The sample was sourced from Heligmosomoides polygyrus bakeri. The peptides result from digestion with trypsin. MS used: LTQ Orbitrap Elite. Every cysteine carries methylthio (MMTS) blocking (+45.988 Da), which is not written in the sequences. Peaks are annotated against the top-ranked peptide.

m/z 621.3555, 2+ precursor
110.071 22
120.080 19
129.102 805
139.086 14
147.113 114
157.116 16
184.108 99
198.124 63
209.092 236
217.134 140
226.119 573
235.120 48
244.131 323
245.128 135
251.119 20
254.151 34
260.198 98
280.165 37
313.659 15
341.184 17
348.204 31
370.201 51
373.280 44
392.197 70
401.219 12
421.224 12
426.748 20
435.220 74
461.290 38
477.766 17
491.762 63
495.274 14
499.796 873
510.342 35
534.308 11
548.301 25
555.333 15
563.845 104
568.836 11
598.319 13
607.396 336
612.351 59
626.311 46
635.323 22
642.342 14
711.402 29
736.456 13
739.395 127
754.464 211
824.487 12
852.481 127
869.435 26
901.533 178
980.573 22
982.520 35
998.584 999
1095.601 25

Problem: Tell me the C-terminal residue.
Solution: It is lysine (K).

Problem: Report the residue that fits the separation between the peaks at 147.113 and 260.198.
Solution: Taking the difference yields 113.085, in agreement with leucine or isoleucine (L/I), residue mass 113.084.

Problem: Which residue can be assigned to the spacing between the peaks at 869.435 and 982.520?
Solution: The gap equals 113.085 and corresponds to leucine or isoleucine (L/I), which has a residue mass of 113.084.

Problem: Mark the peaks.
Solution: 147.11 y1+ +K, 260.20 y2+ +I, 373.28 y3+ +L, 510.34 y4+ +H, 607.40 y5+ +P, 754.46 y6+ +F, 901.53 y7+ +F, 998.58 y8+ +P, 499.80 y8++, 563.85 y9++ +K, 244.13 b2+ +DK, 341.18 b3+ +P, 635.32 b5+ +FF, 869.44 b7+ +PH, 435.22 b7++, 982.52 b8+ +L, 491.76 b8++, 1095.60 b9+ +I, 548.30 b9++, 129.10 y1-H2O+, 555.33 y9-NH3++, 226.12 b2-H2O+, 612.35 precursor-H2O++, 217.13 PF-CO internal, 235.12 PH internal, 245.13 PF internal, 348.20 PHL internal, 392.20 PFF internal, 461.29 PHLI internal, 495.27 FPHL internal, 626.31 PFFPH internal, 739.40 PFFPHL internal, 110.07 Imm-H, 120.08 Imm-F

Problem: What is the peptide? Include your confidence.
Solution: DKPFFPHLIK
Confidence in the match: 99%

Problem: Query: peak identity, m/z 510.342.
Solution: The peak at m/z 510.342 is the ion y4+, which here means the last 4 residues (HLIK), charge 1+.